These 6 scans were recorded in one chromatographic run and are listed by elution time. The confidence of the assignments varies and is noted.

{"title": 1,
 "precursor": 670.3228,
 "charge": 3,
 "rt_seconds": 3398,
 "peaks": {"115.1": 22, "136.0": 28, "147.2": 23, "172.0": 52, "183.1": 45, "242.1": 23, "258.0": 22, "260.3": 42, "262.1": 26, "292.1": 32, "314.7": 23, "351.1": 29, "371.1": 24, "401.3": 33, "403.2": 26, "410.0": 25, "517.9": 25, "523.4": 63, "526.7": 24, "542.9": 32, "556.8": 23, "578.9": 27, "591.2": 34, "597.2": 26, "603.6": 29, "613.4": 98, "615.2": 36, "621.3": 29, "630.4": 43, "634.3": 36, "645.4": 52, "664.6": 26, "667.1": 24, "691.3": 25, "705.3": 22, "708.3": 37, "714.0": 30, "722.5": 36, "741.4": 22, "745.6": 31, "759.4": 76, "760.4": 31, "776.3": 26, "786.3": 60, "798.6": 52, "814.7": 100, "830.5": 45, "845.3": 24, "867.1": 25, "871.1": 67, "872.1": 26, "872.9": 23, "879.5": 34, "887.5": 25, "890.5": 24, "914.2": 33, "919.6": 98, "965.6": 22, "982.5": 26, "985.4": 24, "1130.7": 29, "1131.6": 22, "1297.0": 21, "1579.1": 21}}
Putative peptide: GNPIC(+57.02)SLHDQGAGGN(+0.98)GNVLK
Certainty: moderate, 70%
Other contenders: GNPIC(+57.02)SLHDQGAGGNGN(+0.98)VLK - very weak, 25%
Identified fragments for the first candidate:
* 814.7 = y16++
* 613.4 = y18+++
* 919.6 = y18++
* 759.4 = y8
* 871.1 = y17++
* 172.0 = b2
* 645.4 = y6
* 830.5 = y9
* 260.3 = y2
* 634.3 = y13++
* 879.5 = b8
* 760.4 = y8 isotope
* 1130.7 = y12
* 664.6 = parent-H2O+++
* 887.5 = y10
* 691.3 = y14++
* 556.8 = y12-H2O++
* 147.2 = y1
* 741.4 = y8-H2O
* 1131.6 = y12 isotope

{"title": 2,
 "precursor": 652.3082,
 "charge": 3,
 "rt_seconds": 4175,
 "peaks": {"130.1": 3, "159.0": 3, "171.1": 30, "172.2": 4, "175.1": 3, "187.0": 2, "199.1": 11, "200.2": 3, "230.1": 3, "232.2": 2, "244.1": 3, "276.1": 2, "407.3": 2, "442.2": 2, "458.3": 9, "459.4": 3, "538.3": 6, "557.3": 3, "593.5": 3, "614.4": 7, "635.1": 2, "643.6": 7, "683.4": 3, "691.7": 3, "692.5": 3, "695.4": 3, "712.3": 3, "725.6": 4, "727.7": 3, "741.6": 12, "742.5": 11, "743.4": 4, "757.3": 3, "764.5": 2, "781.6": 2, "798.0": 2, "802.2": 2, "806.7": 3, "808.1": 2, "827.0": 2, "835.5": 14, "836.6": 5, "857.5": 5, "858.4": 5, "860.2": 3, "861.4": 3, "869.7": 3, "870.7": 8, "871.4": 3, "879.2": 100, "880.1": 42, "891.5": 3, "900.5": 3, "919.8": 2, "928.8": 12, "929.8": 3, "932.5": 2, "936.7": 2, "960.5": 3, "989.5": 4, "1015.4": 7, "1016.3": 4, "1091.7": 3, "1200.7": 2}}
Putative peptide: VVSGMVNC(+57.02)NDDQGVLLGR + a sodium ion in place of a proton (+21.982 Da) (site open)
Certainty: strong, 90%
Identified fragments:
* 879.2 = y16++
* 171.1 = a2
* 835.5 = y15++
* 741.6 = y13++
* 928.8 = y17++
* 199.1 = b2
* 458.3 = y4
* 614.4 = y6
* 175.1 = y1
* 459.4 = y4 isotope
* 557.3 = y5
* 232.2 = y2

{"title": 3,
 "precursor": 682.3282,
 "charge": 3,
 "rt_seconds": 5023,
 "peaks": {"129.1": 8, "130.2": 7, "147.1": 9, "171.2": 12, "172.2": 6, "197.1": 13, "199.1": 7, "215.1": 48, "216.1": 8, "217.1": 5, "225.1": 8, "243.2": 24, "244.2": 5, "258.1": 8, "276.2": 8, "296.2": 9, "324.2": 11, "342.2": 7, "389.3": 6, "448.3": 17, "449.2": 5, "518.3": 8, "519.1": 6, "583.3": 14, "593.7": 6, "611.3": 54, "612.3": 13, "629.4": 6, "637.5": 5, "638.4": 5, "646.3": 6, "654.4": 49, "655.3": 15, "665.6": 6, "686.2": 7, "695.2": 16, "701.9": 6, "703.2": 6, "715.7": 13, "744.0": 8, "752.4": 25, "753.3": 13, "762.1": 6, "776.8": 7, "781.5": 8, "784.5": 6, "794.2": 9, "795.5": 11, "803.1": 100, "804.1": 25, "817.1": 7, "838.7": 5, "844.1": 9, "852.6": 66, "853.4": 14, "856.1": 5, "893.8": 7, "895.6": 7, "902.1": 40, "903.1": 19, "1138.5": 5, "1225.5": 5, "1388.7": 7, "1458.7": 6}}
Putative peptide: no confident match

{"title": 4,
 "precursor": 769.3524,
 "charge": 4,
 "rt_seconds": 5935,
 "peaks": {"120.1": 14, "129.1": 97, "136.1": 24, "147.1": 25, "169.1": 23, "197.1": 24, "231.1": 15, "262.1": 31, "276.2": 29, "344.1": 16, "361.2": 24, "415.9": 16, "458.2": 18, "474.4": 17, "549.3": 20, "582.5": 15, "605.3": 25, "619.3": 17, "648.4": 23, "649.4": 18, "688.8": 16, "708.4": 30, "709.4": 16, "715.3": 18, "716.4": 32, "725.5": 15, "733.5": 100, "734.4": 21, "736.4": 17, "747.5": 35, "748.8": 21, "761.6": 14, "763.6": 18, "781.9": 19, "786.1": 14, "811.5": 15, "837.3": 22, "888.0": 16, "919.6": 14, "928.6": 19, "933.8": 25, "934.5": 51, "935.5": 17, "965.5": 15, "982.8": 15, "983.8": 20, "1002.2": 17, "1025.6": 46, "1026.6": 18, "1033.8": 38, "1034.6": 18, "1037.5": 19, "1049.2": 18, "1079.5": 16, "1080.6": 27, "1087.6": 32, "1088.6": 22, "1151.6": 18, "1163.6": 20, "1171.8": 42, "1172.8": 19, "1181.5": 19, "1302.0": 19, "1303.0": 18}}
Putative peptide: KFPVFNPATEEELC(+57.02)QVEEGDKEDVDK, carrying a sodium ion in place of a proton (+21.982 Da) at an undetermined site
Certainty: strong, 90%
Identified fragments:
* 733.5 = b6 or y6
* 129.1 = y1-H2O
* 1171.8 = y20++ or b20++
* 1087.6 = y18++
* 716.4 = b6-NH3
* 262.1 = y2
* 276.2 = b2
* 147.1 = y1
* 605.3 = y5
* 361.2 = y3
* 1163.6 = y10
* 1302.0 = y22++
* 619.3 = b5
* 415.9 = b7++
* 582.5 = y10++
* 982.8 = y25+++
* 725.5 = y18+++
* 120.1 = imm(F)

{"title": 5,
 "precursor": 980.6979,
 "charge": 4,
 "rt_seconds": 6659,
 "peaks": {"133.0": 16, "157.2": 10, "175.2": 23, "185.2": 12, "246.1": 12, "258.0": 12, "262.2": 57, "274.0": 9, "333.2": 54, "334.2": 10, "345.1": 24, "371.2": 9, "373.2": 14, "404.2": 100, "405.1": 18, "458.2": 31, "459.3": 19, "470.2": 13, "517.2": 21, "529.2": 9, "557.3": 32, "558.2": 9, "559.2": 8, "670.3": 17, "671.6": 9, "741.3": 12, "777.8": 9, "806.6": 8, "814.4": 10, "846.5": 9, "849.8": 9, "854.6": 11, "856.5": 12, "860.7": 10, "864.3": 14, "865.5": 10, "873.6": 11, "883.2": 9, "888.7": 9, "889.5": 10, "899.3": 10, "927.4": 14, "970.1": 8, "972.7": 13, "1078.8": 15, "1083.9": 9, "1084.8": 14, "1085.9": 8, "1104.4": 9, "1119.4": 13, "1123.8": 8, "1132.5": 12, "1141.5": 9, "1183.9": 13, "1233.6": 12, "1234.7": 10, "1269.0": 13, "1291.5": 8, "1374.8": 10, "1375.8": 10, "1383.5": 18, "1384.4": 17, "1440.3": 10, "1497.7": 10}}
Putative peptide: SPC(+57.02)IVLADADLDNAVEFAHHGVFYHQGQC(+57.02)C(+47.98)IAASR
Certainty: strong, 85%
Identified fragments:
* 404.2 = y4
* 262.2 = y2
* 333.2 = y3
* 557.3 = b5
* 458.2 = b4
* 345.1 = b3
* 175.2 = y1
* 517.2 = y5
* 1383.5 = y24++
* 405.1 = y4 isotope
* 670.3 = b6
* 927.4 = b9 or b25+++
* 1119.4 = y19++
* 1183.9 = y20++
* 1269.0 = y22++
* 741.3 = b7
* 185.2 = b2
* 856.5 = b8
* 157.2 = a2 or y1-H2O
* 529.2 = a5
* 558.2 = b5 isotope
* 1141.5 = y10
* 970.1 = b26+++

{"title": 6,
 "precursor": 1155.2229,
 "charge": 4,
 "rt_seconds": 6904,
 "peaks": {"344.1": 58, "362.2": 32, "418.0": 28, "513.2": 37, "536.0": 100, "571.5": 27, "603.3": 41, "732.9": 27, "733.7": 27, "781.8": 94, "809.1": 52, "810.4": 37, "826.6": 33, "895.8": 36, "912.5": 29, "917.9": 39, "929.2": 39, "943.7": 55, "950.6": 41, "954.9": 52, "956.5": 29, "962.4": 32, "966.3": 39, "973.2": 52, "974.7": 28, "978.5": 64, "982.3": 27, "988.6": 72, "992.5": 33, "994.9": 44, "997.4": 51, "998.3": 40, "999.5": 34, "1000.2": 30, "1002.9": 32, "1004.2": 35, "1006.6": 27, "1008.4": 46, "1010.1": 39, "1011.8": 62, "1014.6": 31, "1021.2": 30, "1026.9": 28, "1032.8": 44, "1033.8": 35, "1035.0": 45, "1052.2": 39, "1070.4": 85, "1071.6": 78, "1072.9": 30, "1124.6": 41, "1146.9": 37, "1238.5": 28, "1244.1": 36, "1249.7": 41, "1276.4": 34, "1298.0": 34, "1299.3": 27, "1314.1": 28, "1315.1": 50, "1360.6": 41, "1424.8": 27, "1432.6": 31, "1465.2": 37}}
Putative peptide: no confident match

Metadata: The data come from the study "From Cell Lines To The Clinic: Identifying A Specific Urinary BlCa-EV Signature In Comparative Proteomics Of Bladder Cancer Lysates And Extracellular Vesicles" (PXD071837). Species sampled: Homo sapiens. Proteins were cut into peptides with trypsin. MS instrument: Orbitrap Eclipse | fragmentation: HCD. Fragment masses are of low resolution, good to about 0.5 m/z.